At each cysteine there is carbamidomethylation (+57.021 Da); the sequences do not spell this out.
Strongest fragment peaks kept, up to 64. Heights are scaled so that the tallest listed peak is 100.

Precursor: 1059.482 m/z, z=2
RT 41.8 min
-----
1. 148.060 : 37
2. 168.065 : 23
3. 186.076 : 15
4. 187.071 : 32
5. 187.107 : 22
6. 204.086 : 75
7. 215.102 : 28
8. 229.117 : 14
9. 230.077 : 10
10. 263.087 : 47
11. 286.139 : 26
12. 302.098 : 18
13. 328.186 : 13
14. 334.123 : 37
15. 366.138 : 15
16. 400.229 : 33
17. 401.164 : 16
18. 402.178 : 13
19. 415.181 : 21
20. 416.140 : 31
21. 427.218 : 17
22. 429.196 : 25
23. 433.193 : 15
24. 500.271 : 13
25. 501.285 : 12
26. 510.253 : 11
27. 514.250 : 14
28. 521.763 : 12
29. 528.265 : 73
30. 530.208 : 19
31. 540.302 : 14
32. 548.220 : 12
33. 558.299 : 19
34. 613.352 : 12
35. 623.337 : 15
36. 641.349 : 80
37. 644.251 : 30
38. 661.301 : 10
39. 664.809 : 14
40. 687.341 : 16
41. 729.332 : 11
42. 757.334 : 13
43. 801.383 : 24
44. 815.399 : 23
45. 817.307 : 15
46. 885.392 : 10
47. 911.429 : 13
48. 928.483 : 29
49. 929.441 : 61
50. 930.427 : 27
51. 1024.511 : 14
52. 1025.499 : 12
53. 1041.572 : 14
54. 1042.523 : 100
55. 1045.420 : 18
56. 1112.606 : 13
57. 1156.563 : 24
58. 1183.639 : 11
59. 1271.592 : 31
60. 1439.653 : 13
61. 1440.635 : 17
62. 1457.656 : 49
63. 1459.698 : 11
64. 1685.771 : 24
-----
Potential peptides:
1. TPSE(+14.02)VICQINDGEIDVADE	90%
Mods: methylation on E4; Chemical formula: C87H140N22O37S; Theoretical neutral mass: 2116.9470 Da; Cleavages seen: 15 of 18; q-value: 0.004; Precursor neutral mass: 2116.949 Da; Residues the ladder does not order: T1-S3, G12-E13
Marked peaks:
y1	148.060
internal-GE	187.071
internal-DV-28	187.107
internal-DV	215.102
internal-ID	229.117
internal-ND	230.077
y2	263.087
b3	286.139
internal-DGE	302.098
internal-IDV	328.186
y3	334.123
internal-DVAD	401.164
internal-ICQ	402.178
y4-18	415.181
internal-NDGE	416.140
internal-PSE(+14.02)V	427.218
b4	429.196
y4	433.193
a5	500.271
b5-18	510.253
b5	528.265
y5-18	530.208
internal-PSE(+14.02)VI	540.302
y5	548.220
a6	613.352
b6-18	623.337
b6	641.349
y6	661.301
b7	801.383
b8-18	911.429
b8	929.441
b9-18	1024.511
b9-17	1025.499
b9	1042.523
b10	1156.563
b11	1271.592
b13-18	1439.653
b13-17	1440.635
b13	1457.656
b15	1685.771

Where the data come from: Comparative proteomics of salivary glands from two phytophagous stink bugs, the invasive brown marmorated stink bug and the native southern green stink bug, to characterise salivary proteins potentially involved in plant-insect interactions. Salivary glands were dissected from mature females of each species and analysed by LC-MS/MS. Protein cleavage by trypsin. For these measurements the instrument was Q Exactive Plus.